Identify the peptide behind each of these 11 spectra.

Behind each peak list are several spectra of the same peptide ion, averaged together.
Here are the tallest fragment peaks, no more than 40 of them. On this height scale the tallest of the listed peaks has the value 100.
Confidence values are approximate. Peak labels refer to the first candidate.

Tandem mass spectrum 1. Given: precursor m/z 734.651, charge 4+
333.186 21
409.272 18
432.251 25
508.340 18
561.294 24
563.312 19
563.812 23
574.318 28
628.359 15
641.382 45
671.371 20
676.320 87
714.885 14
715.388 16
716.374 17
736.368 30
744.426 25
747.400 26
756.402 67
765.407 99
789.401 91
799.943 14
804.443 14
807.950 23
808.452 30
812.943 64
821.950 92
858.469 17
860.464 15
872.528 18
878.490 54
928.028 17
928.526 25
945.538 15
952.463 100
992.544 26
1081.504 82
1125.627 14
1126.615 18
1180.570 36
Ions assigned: 333.186 = y2, 432.251 = y3, 561.294 = y4, 676.320 = y5, 789.401 = y6, 952.463 = y7, 1081.504 = y8, 1180.570 = y9, 409.272 = b4, 508.340 = b5, 945.538 = b9, 671.371 = b13++, 714.885 = b14++, 765.407 = b15++, 821.950 = b16++, 878.490 = b17++, 928.028 = b18++, 992.544 = b19++, 756.402 = b15-H2O++, 812.943 = b16-H2O++, 715.388 = b14++ M+1, 928.526 = b18++ M+1
Top candidate: VPVLVHDGKPVAESTIIVEYIDEVWK - high
Modifications: none | Order not fixed by the main ion series: V1-L4, H6-K9, P10-E13, W25-K26

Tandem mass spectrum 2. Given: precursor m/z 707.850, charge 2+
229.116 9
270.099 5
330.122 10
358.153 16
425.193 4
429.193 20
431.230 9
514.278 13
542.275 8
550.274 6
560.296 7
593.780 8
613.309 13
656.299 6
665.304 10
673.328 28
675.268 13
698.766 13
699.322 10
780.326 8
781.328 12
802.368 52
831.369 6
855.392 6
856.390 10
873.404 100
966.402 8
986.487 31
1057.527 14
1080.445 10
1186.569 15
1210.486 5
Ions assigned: 431.230 = y3, 673.328 = y5, 802.368 = y6, 873.404 = y7, 986.487 = y8, 1057.527 = y9, 1186.569 = y10, 593.780 = y10++, 229.116 = b2, 358.153 = b3, 429.193 = b4, 542.275 = b5, 613.309 = b6, 856.390 = b8, 656.299 = y5-NH3, 855.392 = y7-H2O, 514.278 = a5, 699.322 = precursor-NH3++, 330.122 = int EEA
Top candidate: VEEALAENQQQR - high
Modifications: none | Order not fixed by the main ion series: V1-E2, Q10-R12

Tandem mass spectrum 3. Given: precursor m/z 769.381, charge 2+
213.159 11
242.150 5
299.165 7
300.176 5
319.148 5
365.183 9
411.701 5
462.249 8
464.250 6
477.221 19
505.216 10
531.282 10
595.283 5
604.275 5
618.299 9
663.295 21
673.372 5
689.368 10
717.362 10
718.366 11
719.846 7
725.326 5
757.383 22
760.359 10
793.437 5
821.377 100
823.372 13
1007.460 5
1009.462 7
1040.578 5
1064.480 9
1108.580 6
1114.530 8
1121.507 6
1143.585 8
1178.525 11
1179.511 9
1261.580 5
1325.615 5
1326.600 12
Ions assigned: 365.183 = y3, 464.250 = y4, 595.283 = y5, 821.377 = y7, 1007.460 = y8, 1064.480 = y9, 1121.507 = y10, 1178.525 = y11, 1325.615 = y12, 663.295 = y12++, 719.846 = y13++, 213.159 = b2, 531.282 = b6, 717.362 = b7, 757.383 = y7-CH4SO, 1114.530 = y11-CH4SO, 1261.580 = y12-CH4SO, 689.368 = a7, 760.359 = precursor-H2O++, 1179.511 = y11 M+1
Top candidate: VLFGGGWPEMVM[Oxidation]AK - high
Modifications: oxidation on M12 | Order not fixed by the main ion series: P8-E9, M12-K14

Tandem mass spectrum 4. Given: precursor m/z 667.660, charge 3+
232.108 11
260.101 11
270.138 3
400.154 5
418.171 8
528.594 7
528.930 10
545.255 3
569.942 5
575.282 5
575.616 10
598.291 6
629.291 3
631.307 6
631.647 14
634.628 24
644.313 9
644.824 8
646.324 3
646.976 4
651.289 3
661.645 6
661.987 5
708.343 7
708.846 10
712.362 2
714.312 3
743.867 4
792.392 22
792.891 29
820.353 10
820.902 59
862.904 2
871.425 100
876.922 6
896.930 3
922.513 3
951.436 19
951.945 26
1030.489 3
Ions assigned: 820.353 = y7, 1030.489 = y9, 644.313 = y11++, 708.343 = y12++, 743.867 = y13++, 792.392 = y14++, 820.902 = y15++, 871.425 = y16++, 951.436 = y17++, 634.628 = y17+++, 260.101 = b2, 418.171 = b4, 714.312 = b7, 862.904 = y16-NH3++, 400.154 = b4-H2O, 232.108 = a2, 661.645 = precursor-H2O+++, 644.824 = y11++ M+1, 661.987 = precursor-H2O+++ M+1, 708.846 = y12++ M+1, 792.891 = y14++ M+1, 951.945 = y17++ M+1
Top candidate: VC[Carbamidomethyl]TGPAQTRPLGEEQAMR - high
Modifications: carbamidomethylation on C2 | Order not fixed by the main ion series: T8-R9, P10-L11, G12-R18

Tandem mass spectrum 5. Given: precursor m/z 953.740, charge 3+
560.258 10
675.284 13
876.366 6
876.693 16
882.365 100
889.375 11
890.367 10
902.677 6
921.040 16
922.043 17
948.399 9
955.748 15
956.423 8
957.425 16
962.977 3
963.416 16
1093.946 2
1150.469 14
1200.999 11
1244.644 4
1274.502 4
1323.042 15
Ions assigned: 956.423 = y7, 889.375 = y14++, 1150.469 = y18++, 1200.999 = y19++, 1274.502 = y20++, 1323.042 = y21++, 882.365 = y21+++, 560.258 = b5, 675.284 = b6
Top candidate: VDPFTDEMFTFGYSHEPPYC[Carbamidomethyl]TYR - fairly high
Modifications: carbamidomethylation on C20 | Order not fixed by the main ion series: V1-D2, E7-F9, T10-E16, P17-R23

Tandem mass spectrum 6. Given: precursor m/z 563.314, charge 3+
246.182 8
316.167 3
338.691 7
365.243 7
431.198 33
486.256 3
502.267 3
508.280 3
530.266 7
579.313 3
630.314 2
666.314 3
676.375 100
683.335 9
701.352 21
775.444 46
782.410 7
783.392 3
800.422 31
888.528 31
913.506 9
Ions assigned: 246.182 = y2, 508.280 = y4, 579.313 = y5, 676.375 = y6, 338.691 = y6++, 775.444 = y7, 888.528 = y8, 486.256 = b5, 701.352 = b7, 800.422 = b8, 913.506 = b9, 683.335 = b7-H2O, 782.410 = b8-H2O, 783.392 = b8-NH3, 316.167 = int PAF, 431.198 = int PAFD, 530.266 = int PAFDV
Top candidate: VADTVTNVIVPAFDVK - high
Modifications: none | Order not fixed by the main ion series: V1-V5, T6-N7, F13-D14, V15-K16

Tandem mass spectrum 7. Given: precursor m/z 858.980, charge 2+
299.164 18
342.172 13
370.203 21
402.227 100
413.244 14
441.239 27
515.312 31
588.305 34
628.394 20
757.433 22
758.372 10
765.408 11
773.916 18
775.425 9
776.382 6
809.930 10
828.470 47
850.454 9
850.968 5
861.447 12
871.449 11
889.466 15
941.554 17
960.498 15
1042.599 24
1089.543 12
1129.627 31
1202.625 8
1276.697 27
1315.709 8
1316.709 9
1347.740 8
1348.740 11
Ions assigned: 402.227 = y4, 515.312 = y5, 628.394 = y6, 757.433 = y7, 828.470 = y8, 941.554 = y9, 1042.599 = y10, 1129.627 = y11, 1276.697 = y12, 1347.740 = y13, 773.916 = y15++, 299.164 = b3, 370.203 = b4, 441.239 = b5, 588.305 = b6, 776.382 = b8, 889.466 = b9, 960.498 = b10, 1089.543 = b11, 1202.625 = b12, 1315.709 = b13, 765.408 = y15-NH3++, 758.372 = b8-H2O, 871.449 = b9-H2O, 413.244 = a5, 850.454 = precursor-NH3++, 342.172 = int AQAA, 850.968 = precursor-NH3++ M+1, 1316.709 = b13 M+1, 1348.740 = y13 M+1
Top candidate: VAQAAFSTLAEIIPASK - high
Modifications: none | Order not fixed by the main ion series: V1-A2, P14-K17

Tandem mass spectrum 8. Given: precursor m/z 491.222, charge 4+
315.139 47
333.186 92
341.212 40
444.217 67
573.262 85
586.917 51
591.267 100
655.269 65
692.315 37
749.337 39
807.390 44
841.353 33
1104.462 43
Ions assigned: 333.186 = y2, 591.267 = y4, 692.315 = y5, 749.337 = y6, 1104.462 = y9, 315.139 = b2, 444.217 = y3-H2O, 573.262 = y4-H2O, 841.353 = b6-NH3
Top candidate: WQYDHKPEEGTEEWK - fairly high
Modifications: none | Order not fixed by the main ion series: W1-Q2, Y3-K6, P7-E9, W14-K15

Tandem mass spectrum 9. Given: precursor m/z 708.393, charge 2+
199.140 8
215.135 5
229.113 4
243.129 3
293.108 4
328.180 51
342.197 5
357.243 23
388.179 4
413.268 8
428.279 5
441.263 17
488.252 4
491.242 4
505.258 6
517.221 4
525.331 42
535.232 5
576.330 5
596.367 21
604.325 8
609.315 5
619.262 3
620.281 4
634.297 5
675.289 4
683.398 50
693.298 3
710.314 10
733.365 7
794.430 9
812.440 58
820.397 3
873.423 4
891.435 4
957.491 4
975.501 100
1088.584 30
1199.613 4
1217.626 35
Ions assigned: 357.243 = y3, 428.279 = y4, 525.331 = y5, 596.367 = y6, 683.398 = y7, 812.440 = y8, 975.501 = y9, 488.252 = y9++, 1088.584 = y10, 1217.626 = y11, 609.315 = y11++, 199.140 = b2, 328.180 = b3, 441.263 = b4, 604.325 = b5, 733.365 = b6, 820.397 = b7, 891.435 = b8, 794.430 = y8-H2O, 957.491 = y9-H2O, 1199.613 = y11-H2O, 873.423 = b8-H2O, 413.268 = a4, 576.330 = a5, 215.135 = int EI-CO, 229.113 = int VE, 243.129 = int EI, 293.108 = int YE, 342.197 = int VEI, 505.258 = int VEIY, 535.232 = int EIYE
Top candidate: VVEIYESAPAPLK - high
Modifications: none | Order not fixed by the main ion series: P11-K13

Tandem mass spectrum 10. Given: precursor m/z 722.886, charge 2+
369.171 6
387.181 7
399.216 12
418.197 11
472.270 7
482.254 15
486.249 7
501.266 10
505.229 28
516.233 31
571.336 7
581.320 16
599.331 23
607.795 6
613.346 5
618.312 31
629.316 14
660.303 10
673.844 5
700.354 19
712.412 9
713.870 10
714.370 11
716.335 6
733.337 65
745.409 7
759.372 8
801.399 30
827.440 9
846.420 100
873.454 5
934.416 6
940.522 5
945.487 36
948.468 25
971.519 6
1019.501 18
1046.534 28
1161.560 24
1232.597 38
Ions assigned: 418.197 = y4, 505.229 = y5, 618.312 = y6, 733.337 = y7, 846.420 = y8, 945.487 = y9, 1046.534 = y10, 1161.560 = y11, 1232.597 = y12, 399.216 = b4, 599.331 = b6, 712.412 = b7, 827.440 = b8, 940.522 = b9, 607.795 = y12-H2O++, 482.254 = b5-H2O, 581.320 = b6-H2O, 571.336 = a6, 713.870 = precursor-H2O++, 387.181 = int ADTV, 714.370 = precursor-H2O++ M+1
Top candidate: VLADTVLDISGGER - high
Modifications: none | Order not fixed by the main ion series: V1-L2, G11-R14

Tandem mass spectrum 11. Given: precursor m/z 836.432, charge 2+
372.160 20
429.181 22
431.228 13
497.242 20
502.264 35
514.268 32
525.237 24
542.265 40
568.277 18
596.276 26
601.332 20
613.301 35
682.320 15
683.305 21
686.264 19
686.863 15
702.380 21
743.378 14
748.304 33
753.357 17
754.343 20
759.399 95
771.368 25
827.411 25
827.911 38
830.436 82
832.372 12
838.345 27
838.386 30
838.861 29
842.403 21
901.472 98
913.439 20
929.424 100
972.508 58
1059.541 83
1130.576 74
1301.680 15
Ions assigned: 431.228 = y3, 502.264 = y4, 601.332 = y5, 702.380 = y6, 759.399 = y7, 830.436 = y8, 901.472 = y9, 972.508 = y10, 1059.541 = y11, 1130.576 = y12, 743.378 = y16++, 372.160 = b3, 429.181 = b4, 542.265 = b5, 613.301 = b6, 771.368 = b8, 842.403 = b9, 913.439 = b10, 525.237 = b5-NH3, 596.276 = b6-NH3, 682.320 = b7-H2O, 683.305 = b7-NH3, 753.357 = b8-H2O, 754.343 = b8-NH3, 514.268 = a5, 827.411 = precursor-H2O++, 827.911 = precursor-NH3++
Top candidate: WNAGLASAAAGTVAQQR - high
Modifications: none | Order not fixed by the main ion series: N2-A3, Q15-R17

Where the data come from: Sampled organism(s): Zea mays. Fragmentation type: CID.